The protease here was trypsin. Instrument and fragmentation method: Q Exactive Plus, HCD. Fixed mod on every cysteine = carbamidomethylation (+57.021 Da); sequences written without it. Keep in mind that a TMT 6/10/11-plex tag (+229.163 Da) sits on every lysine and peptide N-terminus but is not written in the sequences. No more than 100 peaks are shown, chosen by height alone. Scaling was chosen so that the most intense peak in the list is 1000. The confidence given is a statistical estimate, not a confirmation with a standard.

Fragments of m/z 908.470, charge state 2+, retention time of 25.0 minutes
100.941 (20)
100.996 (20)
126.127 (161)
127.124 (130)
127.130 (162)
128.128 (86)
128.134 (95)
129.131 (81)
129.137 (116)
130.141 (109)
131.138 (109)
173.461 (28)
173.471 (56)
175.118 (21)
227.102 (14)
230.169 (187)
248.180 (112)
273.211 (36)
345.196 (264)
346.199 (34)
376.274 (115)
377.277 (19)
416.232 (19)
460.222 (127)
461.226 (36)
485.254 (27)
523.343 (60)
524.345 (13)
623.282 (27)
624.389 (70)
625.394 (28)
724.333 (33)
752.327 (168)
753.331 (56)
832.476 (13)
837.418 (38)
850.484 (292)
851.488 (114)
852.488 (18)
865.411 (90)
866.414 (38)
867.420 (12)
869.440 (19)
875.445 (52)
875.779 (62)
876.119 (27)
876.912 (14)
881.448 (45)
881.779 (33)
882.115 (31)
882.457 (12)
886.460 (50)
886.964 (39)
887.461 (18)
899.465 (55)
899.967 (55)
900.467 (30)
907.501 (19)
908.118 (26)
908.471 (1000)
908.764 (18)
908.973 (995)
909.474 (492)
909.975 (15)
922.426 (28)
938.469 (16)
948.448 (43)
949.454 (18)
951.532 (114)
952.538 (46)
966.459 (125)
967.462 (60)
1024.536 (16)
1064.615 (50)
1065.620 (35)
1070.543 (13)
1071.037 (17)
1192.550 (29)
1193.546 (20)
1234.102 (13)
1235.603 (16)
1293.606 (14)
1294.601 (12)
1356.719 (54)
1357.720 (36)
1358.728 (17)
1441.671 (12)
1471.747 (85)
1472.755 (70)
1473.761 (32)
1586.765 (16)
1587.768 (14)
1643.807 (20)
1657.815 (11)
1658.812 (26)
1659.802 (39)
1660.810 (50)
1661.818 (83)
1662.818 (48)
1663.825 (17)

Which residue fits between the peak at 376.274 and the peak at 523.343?
Observed difference: 147.069. Matching residue: phenylalanine (F). Residue mass: 147.068.

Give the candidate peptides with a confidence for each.
N(+0.98)DYEITPETFK, probability 99%

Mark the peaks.
  126.13 reporter
  127.12 reporter
  127.13 reporter
  128.13 reporter
  128.13 reporter
  129.13 reporter
  129.14 reporter
  130.14 reporter
  131.14 reporter
  227.10 internal PE
  230.17 whole tag
  345.20 b1
  346.20 b1 isotope
  376.27 y1
  377.28 y1 isotope
  460.22 b2
  461.23 b2 isotope
  523.34 y2
  524.35 y2 isotope
  623.28 b3
  624.39 y3
  625.39 y3 isotope
  724.33 a4
  752.33 b4
  753.33 b4 isotope
  832.48 y5-H2O
  837.42 a5
  850.48 y5
  851.49 y5 isotope
  852.49 y5 2nd isotope
  865.41 b5
  866.41 b5 isotope
  867.42 b5 2nd isotope
  899.47 p-H2O++
  899.97 p-H2O++ isotope
  900.47 p-H2O++ 2nd isotope
  908.47 p++
  908.97 p++ isotope
  909.47 p++ 2nd isotope
  909.98 p++ 3rd isotope
  938.47 a6
  948.45 b6-H2O
  949.45 b6-H2O isotope
  951.53 y6
  952.54 y6 isotope
  966.46 b6
  967.46 b6 isotope
  1064.62 y7
  1065.62 y7 isotope
  1192.55 b8
  1193.55 b8 isotope
  1293.61 b9
  1294.60 b9 isotope
  1356.72 y9
  1357.72 y9 isotope
  1358.73 y9 2nd isotope
  1471.75 y10
  1472.76 y10 isotope
  1473.76 y10 2nd isotope

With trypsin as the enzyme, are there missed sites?
Zero missed sites.

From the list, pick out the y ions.
y1, y2, y3, y5, y6, y7, y9 and y10.

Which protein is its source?
Putative bifunctional purine biosynthesis protein (CTHT_0057880, G0SCN7, Chaetomium thermophilum), residues 390 to 400.

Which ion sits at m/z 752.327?
m/z 752.327 corresponds to b4, i.e. the first 4 residues (NDYE), charge 1+.